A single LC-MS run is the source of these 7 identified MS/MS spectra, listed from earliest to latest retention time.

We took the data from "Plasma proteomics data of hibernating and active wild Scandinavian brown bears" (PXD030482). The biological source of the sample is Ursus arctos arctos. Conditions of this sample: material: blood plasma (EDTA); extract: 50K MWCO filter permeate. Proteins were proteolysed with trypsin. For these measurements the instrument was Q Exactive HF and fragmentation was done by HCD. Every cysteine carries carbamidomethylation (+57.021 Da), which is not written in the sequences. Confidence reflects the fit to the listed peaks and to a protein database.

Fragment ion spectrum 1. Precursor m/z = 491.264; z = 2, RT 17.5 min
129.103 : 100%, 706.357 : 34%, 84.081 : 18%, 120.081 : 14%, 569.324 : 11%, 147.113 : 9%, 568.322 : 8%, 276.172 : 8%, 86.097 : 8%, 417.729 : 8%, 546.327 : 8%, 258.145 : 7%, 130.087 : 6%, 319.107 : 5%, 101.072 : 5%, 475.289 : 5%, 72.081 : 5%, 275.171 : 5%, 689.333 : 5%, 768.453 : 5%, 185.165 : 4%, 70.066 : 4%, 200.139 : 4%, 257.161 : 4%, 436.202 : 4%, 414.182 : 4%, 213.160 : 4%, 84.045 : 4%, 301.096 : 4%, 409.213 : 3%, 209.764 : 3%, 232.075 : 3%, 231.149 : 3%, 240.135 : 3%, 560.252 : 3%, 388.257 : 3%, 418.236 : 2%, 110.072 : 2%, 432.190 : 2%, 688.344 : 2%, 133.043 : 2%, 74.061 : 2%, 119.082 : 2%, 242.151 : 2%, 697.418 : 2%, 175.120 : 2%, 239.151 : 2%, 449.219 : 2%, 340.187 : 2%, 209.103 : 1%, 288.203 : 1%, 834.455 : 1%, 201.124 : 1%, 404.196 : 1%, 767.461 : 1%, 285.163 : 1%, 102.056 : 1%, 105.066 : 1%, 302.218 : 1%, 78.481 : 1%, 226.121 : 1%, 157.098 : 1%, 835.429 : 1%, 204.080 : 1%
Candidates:
* FKCASLQK, confident, 99%
Calculated mass: 980.5113 Da; Matched intensity: 71%
Fragment annotation:
129.103 : 100% (y1-H2O), 706.357 : 34% (y6), 84.081 : 18% (immonium K-NH3), 120.081 : 14% (immonium F), 569.324 : 11% (n/a), 147.113 : 9% (y1), 568.322 : 8% (n/a), 276.172 : 8% (b2), 86.097 : 8% (immonium L/I), 417.729 : 8% (y7++), 546.327 : 8% (y5), 258.145 : 7% (y2-NH3), 130.087 : 6% (y1-NH3), 319.107 : 5% (internal-CAS), 101.072 : 5% (immonium Q), 475.289 : 5% (y4), 72.081 : 5% (n/a), 275.171 : 5% (y2), 689.333 : 5% (n/a), 768.453 : 5% (n/a), 185.165 : 4% (n/a), 70.066 : 4% (n/a), 200.139 : 4% (n/a), 257.161 : 4% (y2-H2O), 436.202 : 4% (b3), 414.182 : 4% (n/a), 213.160 : 4% (n/a), 84.045 : 4% (immonium Q-NH3), 301.096 : 4% (internal-CAS-H2O), 409.213 : 3% (n/a), 209.764 : 3% (n/a), 232.075 : 3% (n/a), 231.149 : 3% (n/a), 240.135 : 3% (n/a), 560.252 : 3% (n/a), 388.257 : 3% (y3), 418.236 : 2% (n/a), 110.072 : 2% (n/a), 432.190 : 2% (internal-CASL), 688.344 : 2% (y6-H2O), 133.043 : 2% (immonium C(cam)), 74.061 : 2% (n/a), 119.082 : 2% (n/a), 242.151 : 2% (n/a), 697.418 : 2% (n/a), 175.120 : 2% (n/a), 239.151 : 2% (n/a), 449.219 : 2% (n/a), 340.187 : 2% (n/a), 209.103 : 1% (n/a), 288.203 : 1% (n/a), 834.455 : 1% (y7), 201.124 : 1% (n/a), 404.196 : 1% (n/a), 767.461 : 1% (n/a), 285.163 : 1% (n/a), 102.056 : 1% (n/a), 105.066 : 1% (n/a), 302.218 : 1% (n/a), 78.481 : 1% (n/a), 226.121 : 1% (n/a), 157.098 : 1% (n/a), 835.429 : 1% (n/a), 204.080 : 1% (n/a)

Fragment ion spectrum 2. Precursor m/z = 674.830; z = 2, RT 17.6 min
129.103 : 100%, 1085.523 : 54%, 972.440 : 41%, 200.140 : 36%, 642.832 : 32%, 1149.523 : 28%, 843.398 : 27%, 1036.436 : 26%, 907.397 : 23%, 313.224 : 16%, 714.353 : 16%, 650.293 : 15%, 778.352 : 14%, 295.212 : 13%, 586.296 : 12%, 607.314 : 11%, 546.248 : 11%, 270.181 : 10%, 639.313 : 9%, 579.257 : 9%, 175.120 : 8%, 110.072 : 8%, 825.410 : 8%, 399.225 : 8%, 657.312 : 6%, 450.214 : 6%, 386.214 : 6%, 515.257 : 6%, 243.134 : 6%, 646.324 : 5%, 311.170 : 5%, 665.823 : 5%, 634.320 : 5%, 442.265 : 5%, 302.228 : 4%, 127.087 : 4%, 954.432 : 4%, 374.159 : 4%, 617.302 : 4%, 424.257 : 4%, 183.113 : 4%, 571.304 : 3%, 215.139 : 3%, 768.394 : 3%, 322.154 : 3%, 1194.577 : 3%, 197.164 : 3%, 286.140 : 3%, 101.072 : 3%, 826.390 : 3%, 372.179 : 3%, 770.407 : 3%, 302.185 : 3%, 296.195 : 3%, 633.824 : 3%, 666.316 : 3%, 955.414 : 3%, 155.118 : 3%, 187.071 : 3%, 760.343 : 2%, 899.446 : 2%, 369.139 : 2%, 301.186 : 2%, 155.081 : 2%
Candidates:
* AKLEEQAEQM(+15.99)R, confident, 99%
Calculated mass: 1347.6453 Da; Matched intensity: 66%
Fragment annotation:
129.103 : 100% (n/a), 1085.523 : 54% (y9-CH4SO), 972.440 : 41% (y8-CH4SO), 200.140 : 36% (b2), 642.832 : 32% (precursor-CH4SO++), 1149.523 : 28% (y9), 843.398 : 27% (y7-CH4SO), 1036.436 : 26% (y8), 907.397 : 23% (y7), 313.224 : 16% (b3), 714.353 : 16% (y6-CH4SO), 650.293 : 15% (y5), 778.352 : 14% (y6), 295.212 : 13% (b3-H2O), 586.296 : 12% (y5-CH4SO), 607.314 : 11% (y10-CH4SO++), 546.248 : 11% (n/a), 270.181 : 10% (n/a), 639.313 : 9% (y10++), 579.257 : 9% (y4), 175.120 : 8% (y1), 110.072 : 8% (n/a), 825.410 : 8% (n/a), 399.225 : 8% (n/a), 657.312 : 6% (n/a), 450.214 : 6% (y3), 386.214 : 6% (y3-CH4SO), 515.257 : 6% (y4-CH4SO), 243.134 : 6% (n/a), 646.324 : 5% (n/a), 311.170 : 5% (n/a), 665.823 : 5% (precursor-H2O++), 634.320 : 5% (n/a), 442.265 : 5% (b4), 302.228 : 4% (n/a), 127.087 : 4% (n/a), 954.432 : 4% (n/a), 374.159 : 4% (n/a), 617.302 : 4% (n/a), 424.257 : 4% (b4-H2O), 183.113 : 4% (b2-NH3), 571.304 : 3% (b5), 215.139 : 3% (n/a), 768.394 : 3% (n/a), 322.154 : 3% (y2), 1194.577 : 3% (n/a), 197.164 : 3% (n/a), 286.140 : 3% (n/a), 101.072 : 3% (immonium Q), 826.390 : 3% (n/a), 372.179 : 3% (internal-LEE), 770.407 : 3% (b7), 302.185 : 3% (n/a), 296.195 : 3% (b3-NH3), 633.824 : 3% (n/a), 666.316 : 3% (precursor-NH3++), 955.414 : 3% (n/a), 155.118 : 3% (n/a), 187.071 : 3% (n/a), 760.343 : 2% (y6-H2O), 899.446 : 2% (b8), 369.139 : 2% (n/a), 301.186 : 2% (n/a), 155.081 : 2% (n/a)

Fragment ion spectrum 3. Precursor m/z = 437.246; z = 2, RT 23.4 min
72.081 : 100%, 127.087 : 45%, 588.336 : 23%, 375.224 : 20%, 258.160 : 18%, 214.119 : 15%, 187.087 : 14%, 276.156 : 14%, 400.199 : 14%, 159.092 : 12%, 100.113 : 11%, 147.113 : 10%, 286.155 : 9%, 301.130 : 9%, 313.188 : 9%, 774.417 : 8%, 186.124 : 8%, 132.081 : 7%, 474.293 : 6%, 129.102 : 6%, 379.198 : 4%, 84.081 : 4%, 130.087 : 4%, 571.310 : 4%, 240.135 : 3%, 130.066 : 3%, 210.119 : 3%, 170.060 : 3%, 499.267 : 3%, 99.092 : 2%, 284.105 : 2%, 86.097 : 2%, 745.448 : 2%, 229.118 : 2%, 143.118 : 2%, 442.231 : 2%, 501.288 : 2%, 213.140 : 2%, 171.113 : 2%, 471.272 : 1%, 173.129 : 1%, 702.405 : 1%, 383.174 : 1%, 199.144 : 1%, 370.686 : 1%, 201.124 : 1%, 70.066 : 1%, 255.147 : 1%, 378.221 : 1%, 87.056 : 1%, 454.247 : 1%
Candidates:
* VWNVVEK, confident, 99%
Calculated mass: 872.4756 Da; Matched intensity: 73%
Fragment annotation:
72.081 : 100% (immonium V), 127.087 : 45% (n/a), 588.336 : 23% (y5), 375.224 : 20% (y3), 258.160 : 18% (a2), 214.119 : 15% (internal-NV), 187.087 : 14% (n/a), 276.156 : 14% (y2), 400.199 : 14% (b3), 159.092 : 12% (immonium W), 100.113 : 11% (n/a), 147.113 : 10% (y1), 286.155 : 9% (b2), 301.130 : 9% (internal-WN), 313.188 : 9% (internal-NVV), 774.417 : 8% (y6), 186.124 : 8% (internal-NV-CO), 132.081 : 7% (n/a), 474.293 : 6% (y4), 129.102 : 6% (y1-H2O), 379.198 : 4% (y6-NH3++), 84.081 : 4% (immonium K-NH3), 130.087 : 4% (y1-NH3), 571.310 : 4% (y5-NH3), 240.135 : 3% (n/a), 130.066 : 3% (n/a), 210.119 : 3% (n/a), 170.060 : 3% (n/a), 499.267 : 3% (b4), 99.092 : 2% (n/a), 284.105 : 2% (n/a), 86.097 : 2% (n/a), 745.448 : 2% (n/a), 229.118 : 2% (internal-VE), 143.118 : 2% (n/a), 442.231 : 2% (internal-NVVE), 501.288 : 2% (n/a), 213.140 : 2% (n/a), 171.113 : 2% (n/a), 471.272 : 1% (a4), 173.129 : 1% (n/a), 702.405 : 1% (n/a), 383.174 : 1% (b3-NH3), 199.144 : 1% (internal-VV), 370.686 : 1% (n/a), 201.124 : 1% (internal-VE-CO), 70.066 : 1% (n/a), 255.147 : 1% (n/a), 378.221 : 1% (n/a), 87.056 : 1% (immonium N), 454.247 : 1% (n/a)

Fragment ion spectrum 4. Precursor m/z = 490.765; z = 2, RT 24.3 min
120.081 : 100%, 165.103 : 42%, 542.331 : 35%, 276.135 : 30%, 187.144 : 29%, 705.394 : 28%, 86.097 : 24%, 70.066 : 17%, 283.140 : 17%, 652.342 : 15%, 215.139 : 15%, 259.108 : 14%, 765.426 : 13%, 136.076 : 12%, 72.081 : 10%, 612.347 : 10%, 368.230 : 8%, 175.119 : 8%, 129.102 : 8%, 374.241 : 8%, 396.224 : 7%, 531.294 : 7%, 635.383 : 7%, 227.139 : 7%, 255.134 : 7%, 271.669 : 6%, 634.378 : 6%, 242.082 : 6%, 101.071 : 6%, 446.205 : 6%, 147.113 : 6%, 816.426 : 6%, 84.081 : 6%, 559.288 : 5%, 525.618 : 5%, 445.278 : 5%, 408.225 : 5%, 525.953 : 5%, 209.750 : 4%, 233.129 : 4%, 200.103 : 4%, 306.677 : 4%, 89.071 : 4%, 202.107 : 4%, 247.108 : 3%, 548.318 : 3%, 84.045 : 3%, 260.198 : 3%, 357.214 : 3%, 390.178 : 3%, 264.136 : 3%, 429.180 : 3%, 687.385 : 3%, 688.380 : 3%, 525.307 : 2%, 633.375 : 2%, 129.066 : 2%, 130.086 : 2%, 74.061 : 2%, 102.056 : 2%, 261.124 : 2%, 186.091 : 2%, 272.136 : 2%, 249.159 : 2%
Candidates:
* FQYPANIK, confident, 99%
Calculated mass: 979.5127 Da; Matched intensity: 58%
Fragment annotation:
120.081 : 100% (immonium F), 165.103 : 42% (n/a), 542.331 : 35% (y5), 276.135 : 30% (b2), 187.144 : 29% (n/a), 705.394 : 28% (y6), 86.097 : 24% (immonium L/I), 70.066 : 17% (immonium P), 283.140 : 17% (internal-PAN), 652.342 : 15% (n/a), 215.139 : 15% (n/a), 259.108 : 14% (b2-NH3), 765.426 : 13% (n/a), 136.076 : 12% (immonium Y), 72.081 : 10% (n/a), 612.347 : 10% (n/a), 368.230 : 8% (n/a), 175.119 : 8% (n/a), 129.102 : 8% (y1-H2O), 374.241 : 8% (y3), 396.224 : 7% (internal-PANI), 531.294 : 7% (n/a), 635.383 : 7% (n/a), 227.139 : 7% (n/a), 255.134 : 7% (n/a), 271.669 : 6% (y5++), 634.378 : 6% (n/a), 242.082 : 6% (n/a), 101.071 : 6% (immonium Q), 446.205 : 6% (internal-YPAN), 147.113 : 6% (y1), 816.426 : 6% (y7-NH3), 84.081 : 6% (immonium K-NH3), 559.288 : 5% (n/a), 525.618 : 5% (n/a), 445.278 : 5% (y4), 408.225 : 5% (n/a), 525.953 : 5% (n/a), 209.750 : 4% (n/a), 233.129 : 4% (internal-YP-CO), 200.103 : 4% (n/a), 306.677 : 4% (n/a), 89.071 : 4% (n/a), 202.107 : 4% (n/a), 247.108 : 3% (n/a), 548.318 : 3% (n/a), 84.045 : 3% (immonium Q-NH3), 260.198 : 3% (y2), 357.214 : 3% (y3-NH3), 390.178 : 3% (n/a), 264.136 : 3% (n/a), 429.180 : 3% (n/a), 687.385 : 3% (n/a), 688.380 : 3% (n/a), 525.307 : 2% (y5-NH3), 633.375 : 2% (n/a), 129.066 : 2% (n/a), 130.086 : 2% (y1-NH3), 74.061 : 2% (n/a), 102.056 : 2% (n/a), 261.124 : 2% (internal-YP), 186.091 : 2% (n/a), 272.136 : 2% (n/a), 249.159 : 2% (n/a)

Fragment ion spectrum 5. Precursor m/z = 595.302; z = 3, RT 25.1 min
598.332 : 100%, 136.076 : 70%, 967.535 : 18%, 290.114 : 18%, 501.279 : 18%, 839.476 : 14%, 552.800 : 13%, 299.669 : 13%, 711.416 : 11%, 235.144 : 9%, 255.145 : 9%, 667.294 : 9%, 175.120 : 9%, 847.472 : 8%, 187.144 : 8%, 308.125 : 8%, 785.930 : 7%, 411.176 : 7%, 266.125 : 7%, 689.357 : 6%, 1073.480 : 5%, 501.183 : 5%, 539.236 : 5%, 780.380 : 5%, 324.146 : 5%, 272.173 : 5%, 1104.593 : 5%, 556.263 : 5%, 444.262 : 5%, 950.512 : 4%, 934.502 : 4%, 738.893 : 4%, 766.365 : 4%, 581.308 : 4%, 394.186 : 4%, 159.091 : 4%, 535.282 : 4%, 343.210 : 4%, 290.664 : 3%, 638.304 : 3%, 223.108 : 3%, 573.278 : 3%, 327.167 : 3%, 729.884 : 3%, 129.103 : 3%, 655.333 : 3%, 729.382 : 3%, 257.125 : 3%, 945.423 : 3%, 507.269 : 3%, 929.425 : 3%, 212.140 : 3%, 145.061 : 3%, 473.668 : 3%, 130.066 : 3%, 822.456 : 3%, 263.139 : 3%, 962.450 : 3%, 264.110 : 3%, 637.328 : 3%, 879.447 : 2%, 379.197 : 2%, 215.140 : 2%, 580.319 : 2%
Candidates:
* GSYVSWHQQLPGTAPR, confident, 99%
Calculated mass: 1782.8802 Da; Matched intensity: 81%
Fragment annotation:
598.332 : 100% (y6), 136.076 : 70% (immonium Y), 967.535 : 18% (y9), 290.114 : 18% (b3-H2O), 501.279 : 18% (y5), 839.476 : 14% (y8), 552.800 : 13% (y10++), 299.669 : 13% (y6++), 711.416 : 11% (y7), 235.144 : 9% (internal-YV-CO), 255.145 : 9% (y2-NH3), 667.294 : 9% (n/a), 175.120 : 9% (y1), 847.472 : 8% (n/a), 187.144 : 8% (n/a), 308.125 : 8% (b3), 785.930 : 7% (n/a), 411.176 : 7% (internal-SWH), 266.125 : 7% (internal-HQ), 689.357 : 6% (y12++), 1073.480 : 5% (b9), 501.183 : 5% (n/a), 539.236 : 5% (internal-SWHQ), 780.380 : 5% (n/a), 324.146 : 5% (internal-WH), 272.173 : 5% (y2), 1104.593 : 5% (y10), 556.263 : 5% (n/a), 444.262 : 5% (y4), 950.512 : 4% (y9-NH3), 934.502 : 4% (n/a), 738.893 : 4% (y13++), 766.365 : 4% (n/a), 581.308 : 4% (y6-NH3), 394.186 : 4% (internal-HQQ), 159.091 : 4% (immonium W), 535.282 : 4% (n/a), 343.210 : 4% (y3), 290.664 : 3% (y6-H2O++), 638.304 : 3% (n/a), 223.108 : 3% (n/a), 573.278 : 3% (n/a), 327.167 : 3% (internal-PGTA), 729.884 : 3% (y13-H2O++), 129.103 : 3% (n/a), 655.333 : 3% (n/a), 729.382 : 3% (n/a), 257.125 : 3% (internal-QQ), 945.423 : 3% (b8), 507.269 : 3% (internal-HQQL), 929.425 : 3% (n/a), 212.140 : 3% (n/a), 145.061 : 3% (b2), 473.668 : 3% (n/a), 130.066 : 3% (n/a), 822.456 : 3% (y8-NH3), 263.139 : 3% (internal-YV), 962.450 : 3% (n/a), 264.110 : 3% (n/a), 637.328 : 3% (y11-NH3++), 879.447 : 2% (n/a), 379.197 : 2% (n/a), 215.140 : 2% (n/a), 580.319 : 2% (y6-H2O)

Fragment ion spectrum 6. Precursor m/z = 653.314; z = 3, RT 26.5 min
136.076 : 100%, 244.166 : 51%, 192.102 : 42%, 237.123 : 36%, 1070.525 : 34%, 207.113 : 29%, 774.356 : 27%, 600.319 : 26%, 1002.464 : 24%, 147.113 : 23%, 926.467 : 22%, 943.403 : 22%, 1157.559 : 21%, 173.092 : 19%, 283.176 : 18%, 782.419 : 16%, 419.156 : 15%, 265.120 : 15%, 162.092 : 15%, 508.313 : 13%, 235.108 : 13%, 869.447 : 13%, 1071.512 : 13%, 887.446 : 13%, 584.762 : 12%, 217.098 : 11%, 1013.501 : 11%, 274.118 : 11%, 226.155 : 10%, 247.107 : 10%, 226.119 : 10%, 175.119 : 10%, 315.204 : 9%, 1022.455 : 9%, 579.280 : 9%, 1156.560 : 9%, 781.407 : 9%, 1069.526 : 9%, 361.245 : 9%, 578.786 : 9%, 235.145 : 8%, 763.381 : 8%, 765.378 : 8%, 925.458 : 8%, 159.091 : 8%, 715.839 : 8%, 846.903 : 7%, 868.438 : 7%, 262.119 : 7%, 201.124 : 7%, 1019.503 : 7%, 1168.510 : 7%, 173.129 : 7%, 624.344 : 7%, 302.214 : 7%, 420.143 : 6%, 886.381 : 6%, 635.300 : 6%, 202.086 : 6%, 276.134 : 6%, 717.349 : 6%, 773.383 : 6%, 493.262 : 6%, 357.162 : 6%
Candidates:
* FNTVITNPQGDYDTSTGK, probable, 90%
Calculated mass: 1956.9065 Da; Matched intensity: 21%
Fragment annotation:
136.076 : 100% (immonium Y), 244.166 : 51% (n/a), 192.102 : 42% (n/a), 237.123 : 36% (n/a), 1070.525 : 34% (n/a), 207.113 : 29% (n/a), 774.356 : 27% (n/a), 600.319 : 26% (n/a), 1002.464 : 24% (n/a), 147.113 : 23% (y1), 926.467 : 22% (n/a), 943.403 : 22% (y9), 1157.559 : 21% (n/a), 173.092 : 19% (n/a), 283.176 : 18% (n/a), 782.419 : 16% (n/a), 419.156 : 15% (n/a), 265.120 : 15% (n/a), 162.092 : 15% (n/a), 508.313 : 13% (n/a), 235.108 : 13% (n/a), 869.447 : 13% (b8-H2O), 1071.512 : 13% (n/a), 887.446 : 13% (n/a), 584.762 : 12% (y11++), 217.098 : 11% (n/a), 1013.501 : 11% (n/a), 274.118 : 11% (n/a), 226.155 : 10% (n/a), 247.107 : 10% (n/a), 226.119 : 10% (n/a), 175.119 : 10% (n/a), 315.204 : 9% (n/a), 1022.455 : 9% (n/a), 579.280 : 9% (n/a), 1156.560 : 9% (n/a), 781.407 : 9% (n/a), 1069.526 : 9% (n/a), 361.245 : 9% (n/a), 578.786 : 9% (n/a), 235.145 : 8% (n/a), 763.381 : 8% (n/a), 765.378 : 8% (n/a), 925.458 : 8% (n/a), 159.091 : 8% (n/a), 715.839 : 8% (n/a), 846.903 : 7% (n/a), 868.438 : 7% (n/a), 262.119 : 7% (b2), 201.124 : 7% (n/a), 1019.503 : 7% (n/a), 1168.510 : 7% (y11), 173.129 : 7% (n/a), 624.344 : 7% (n/a), 302.214 : 7% (n/a), 420.143 : 6% (n/a), 886.381 : 6% (y8), 635.300 : 6% (n/a), 202.086 : 6% (n/a), 276.134 : 6% (n/a), 717.349 : 6% (n/a), 773.383 : 6% (b7-NH3), 493.262 : 6% (y5), 357.162 : 6% (n/a)

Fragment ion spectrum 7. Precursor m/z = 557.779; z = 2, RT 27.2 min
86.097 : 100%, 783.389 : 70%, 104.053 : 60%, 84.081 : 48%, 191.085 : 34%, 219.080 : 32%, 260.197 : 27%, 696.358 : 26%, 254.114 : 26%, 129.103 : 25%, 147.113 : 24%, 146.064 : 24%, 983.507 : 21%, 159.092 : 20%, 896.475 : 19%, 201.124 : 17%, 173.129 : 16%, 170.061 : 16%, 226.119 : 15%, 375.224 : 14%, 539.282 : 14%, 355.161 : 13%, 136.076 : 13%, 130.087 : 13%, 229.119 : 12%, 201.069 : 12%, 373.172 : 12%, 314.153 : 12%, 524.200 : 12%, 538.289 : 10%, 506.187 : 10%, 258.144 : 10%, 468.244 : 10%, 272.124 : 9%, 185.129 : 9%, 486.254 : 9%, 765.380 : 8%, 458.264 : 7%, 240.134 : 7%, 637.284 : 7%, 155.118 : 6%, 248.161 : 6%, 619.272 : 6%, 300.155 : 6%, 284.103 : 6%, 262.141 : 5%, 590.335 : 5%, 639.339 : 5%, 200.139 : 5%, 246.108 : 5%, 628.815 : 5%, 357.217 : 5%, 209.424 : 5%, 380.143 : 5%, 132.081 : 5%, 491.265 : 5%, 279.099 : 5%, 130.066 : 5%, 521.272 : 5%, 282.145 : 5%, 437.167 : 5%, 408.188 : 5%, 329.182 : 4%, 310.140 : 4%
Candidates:
* MSISGTYDLK, confident, 99%
Calculated mass: 1113.5376 Da; Matched intensity: 69%
Fragment annotation:
86.097 : 100% (immonium L/I), 783.389 : 70% (y7), 104.053 : 60% (immonium M), 84.081 : 48% (immonium K-NH3), 191.085 : 34% (a2), 219.080 : 32% (b2), 260.197 : 27% (y2), 696.358 : 26% (y6), 254.114 : 26% (n/a), 129.103 : 25% (y1-H2O), 147.113 : 24% (y1), 146.064 : 24% (n/a), 983.507 : 21% (y9), 159.092 : 20% (n/a), 896.475 : 19% (y8), 201.124 : 17% (internal-SI), 173.129 : 16% (internal-SI-CO), 170.061 : 16% (n/a), 226.119 : 15% (n/a), 375.224 : 14% (y3), 539.282 : 14% (n/a), 355.161 : 13% (n/a), 136.076 : 13% (immonium Y), 130.087 : 13% (y1-NH3), 229.119 : 12% (internal-DL), 201.069 : 12% (b2-H2O), 373.172 : 12% (n/a), 314.153 : 12% (b3-H2O), 524.200 : 12% (n/a), 538.289 : 10% (y4), 506.187 : 10% (n/a), 258.144 : 10% (internal-ISG), 468.244 : 10% (n/a), 272.124 : 9% (n/a), 185.129 : 9% (n/a), 486.254 : 9% (n/a), 765.380 : 8% (y7-H2O), 458.264 : 7% (n/a), 240.134 : 7% (internal-ISG-H2O), 637.284 : 7% (n/a), 155.118 : 6% (n/a), 248.161 : 6% (n/a), 619.272 : 6% (n/a), 300.155 : 6% (n/a), 284.103 : 6% (n/a), 262.141 : 5% (n/a), 590.335 : 5% (n/a), 639.339 : 5% (y5), 200.139 : 5% (n/a), 246.108 : 5% (internal-SGT), 628.815 : 5% (n/a), 357.217 : 5% (y3-H2O), 209.424 : 5% (n/a), 380.143 : 5% (internal-TYD), 132.081 : 5% (n/a), 491.265 : 5% (n/a), 279.099 : 5% (internal-YD), 130.066 : 5% (n/a), 521.272 : 5% (n/a), 282.145 : 5% (n/a), 437.167 : 5% (internal-GTYD), 408.188 : 5% (n/a), 329.182 : 4% (n/a), 310.140 : 4% (n/a)